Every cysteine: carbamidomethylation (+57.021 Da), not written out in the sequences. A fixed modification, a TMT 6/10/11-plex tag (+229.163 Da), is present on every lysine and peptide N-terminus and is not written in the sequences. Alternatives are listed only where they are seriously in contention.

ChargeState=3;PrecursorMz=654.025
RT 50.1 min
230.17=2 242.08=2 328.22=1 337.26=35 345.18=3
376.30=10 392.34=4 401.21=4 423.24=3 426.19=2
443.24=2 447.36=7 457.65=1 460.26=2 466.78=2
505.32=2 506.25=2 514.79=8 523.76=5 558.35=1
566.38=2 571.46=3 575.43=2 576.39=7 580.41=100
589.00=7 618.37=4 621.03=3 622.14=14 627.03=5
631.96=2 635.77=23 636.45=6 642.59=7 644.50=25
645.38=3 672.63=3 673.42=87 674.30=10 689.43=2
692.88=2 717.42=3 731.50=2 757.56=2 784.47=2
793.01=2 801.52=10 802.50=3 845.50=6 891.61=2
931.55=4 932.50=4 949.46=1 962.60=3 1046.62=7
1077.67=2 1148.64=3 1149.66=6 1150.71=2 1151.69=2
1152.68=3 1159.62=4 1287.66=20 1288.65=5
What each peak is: 376.30 y1; 447.36 y2; 576.39 y3; 673.42 y4; 337.26 y4++; 801.52 y5; 622.14 y9++; 460.26 b2; 717.42 b4; 845.50 b5; 932.50 b6; 1046.62 b7; 523.76 b7++; 1159.62 b8; 580.41 b8++; 1287.66 b9; 644.50 b9++; 793.01 b12++; 689.43 a4; 635.77 b9-H2O++ or b9-NH3++; 674.30 y4 iso1; 802.50 y5 iso1; 1288.65 b9 iso1
ID: VMEQQSNLQPEAK (0.99)
PTMs: only the fixed ones; Bond coverage: 10 of 12; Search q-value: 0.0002; Taxon: Homo sapiens; Stretches of unproven order: V1-M2, E3-Q4

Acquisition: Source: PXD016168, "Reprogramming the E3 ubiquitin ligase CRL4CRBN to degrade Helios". The sample comes from Homo sapiens. Sample details: run type: fraction series; strain: Jurkat; material: cells; health: T-cell acute lymphoblastic leukemia cell line; time: 4 hours; tmt channels: vehicle (DMSO) x3, ALV1 1 µM, ALV2 1 µM; fraction: 9. Proteins were proteolysed with trypsin. The peptide ions were fragmented by CID; the mass spectrometer was Orbitrap Fusion Lumos. Low-resolution MS/MS; allow 0.5 m/z on fragment masses.